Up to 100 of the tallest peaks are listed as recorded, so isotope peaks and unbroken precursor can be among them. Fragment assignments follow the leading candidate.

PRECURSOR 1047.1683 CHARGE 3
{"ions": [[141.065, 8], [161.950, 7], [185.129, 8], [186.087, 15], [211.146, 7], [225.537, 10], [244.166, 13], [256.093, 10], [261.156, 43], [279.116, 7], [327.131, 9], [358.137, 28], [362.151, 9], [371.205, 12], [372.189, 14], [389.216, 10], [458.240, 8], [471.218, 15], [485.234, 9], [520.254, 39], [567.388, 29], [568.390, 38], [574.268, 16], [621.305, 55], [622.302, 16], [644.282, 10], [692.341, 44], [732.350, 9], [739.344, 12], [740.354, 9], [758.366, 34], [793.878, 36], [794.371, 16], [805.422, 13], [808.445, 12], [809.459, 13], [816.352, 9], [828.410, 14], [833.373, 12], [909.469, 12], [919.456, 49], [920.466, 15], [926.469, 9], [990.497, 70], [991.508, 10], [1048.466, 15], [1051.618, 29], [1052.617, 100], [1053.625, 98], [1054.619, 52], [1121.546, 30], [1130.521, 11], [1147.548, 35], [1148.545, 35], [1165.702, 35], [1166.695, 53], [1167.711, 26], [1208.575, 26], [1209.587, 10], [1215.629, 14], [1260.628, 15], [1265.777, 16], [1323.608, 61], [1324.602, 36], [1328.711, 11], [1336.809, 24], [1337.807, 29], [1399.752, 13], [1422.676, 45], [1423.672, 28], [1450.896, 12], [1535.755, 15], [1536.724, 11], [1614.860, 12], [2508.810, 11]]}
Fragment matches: y2 +NK (261.156), y3 +Q (389.216), y4 +M (520.254), y5 +T (621.305), y6 +A (692.341), y7 +L (805.422), y8 +N (919.456), y9 +A (990.497), y10 +M (1121.546), y11 +S (1208.575), y12 +D (1323.608), y13 +V (1422.676), y14 +I (1535.755), b2 +NA (186.087), b4 +GD (358.137), b5 +I (471.218), b8 +FNT (833.373), b11 +SQV (1147.548), b12 +I (1260.628), y3-H2O (371.205), y3-NH3 (372.189), b8-NH3 (816.352), b11-NH3 (1130.521), AI internal (185.129), y8 iso1 (920.466), y9 iso1 (991.508), b11 iso1 (1148.545), y11 iso1 (1209.587), y12 iso1 (1324.602), y13 iso1 (1423.672)
Peptide: NAGDIFNTSQVIDGTAIVDSMANLATMQNK
Certainty: very strong, 99%
Modifications: none
Precursor mass error: -4.2 ppm
Matched intensity: 46%
Bond coverage: 19 of 29
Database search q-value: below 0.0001
Precursor neutral mass: 3138.483 Da
Order taken from the database: N1-A2, G3-D4, F6-T8, S9-V11, D13-A16, N29-K30

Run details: Sample source (organism): Solanum lycopersicum. Sample conditions: strain: Micro-Tom; material: stamens from 10 mm floral buds. Cleavage enzyme: trypsin. Instrument used: Q Exactive.